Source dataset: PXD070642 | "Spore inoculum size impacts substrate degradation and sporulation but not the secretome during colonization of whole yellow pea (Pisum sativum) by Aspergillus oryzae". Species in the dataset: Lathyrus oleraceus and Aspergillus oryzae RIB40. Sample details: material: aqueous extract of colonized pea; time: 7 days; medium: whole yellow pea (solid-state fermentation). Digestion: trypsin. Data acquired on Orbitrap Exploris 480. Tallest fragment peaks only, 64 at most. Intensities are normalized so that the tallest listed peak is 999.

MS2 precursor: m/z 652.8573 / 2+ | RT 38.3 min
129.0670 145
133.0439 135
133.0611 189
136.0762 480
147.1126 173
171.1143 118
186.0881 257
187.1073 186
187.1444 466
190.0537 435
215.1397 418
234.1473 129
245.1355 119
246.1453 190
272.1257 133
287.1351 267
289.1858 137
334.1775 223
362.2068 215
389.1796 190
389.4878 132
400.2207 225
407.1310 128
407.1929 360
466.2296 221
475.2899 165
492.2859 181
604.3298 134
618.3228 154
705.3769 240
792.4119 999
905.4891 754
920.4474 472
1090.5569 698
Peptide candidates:
* LTGQLSTELQSK [very strong, 99%]
Modifications: none; Molecular formula: C55H97N15O21; Explained intensity: 54%; Source protein: Cell wall mannoprotein 1 (AO090023000804, Q2UGK8); Residues: 188-199; Taxon: Aspergillus oryzae; Order not shown by the fragments: L1-T2, G3-Q4
Matched peaks:
- 147.1126: y1
- 186.0881: GQ internal
- 187.1444: a2
- 215.1397: b2
- 234.1473: y2
- 287.1351: TGQ internal
- 362.2068: y3
- 400.2207: b4
- 475.2899: y4
- 604.3298: y5
- 705.3769: y6
- 792.4119: y7
- 905.4891: y8
- 1090.5569: y10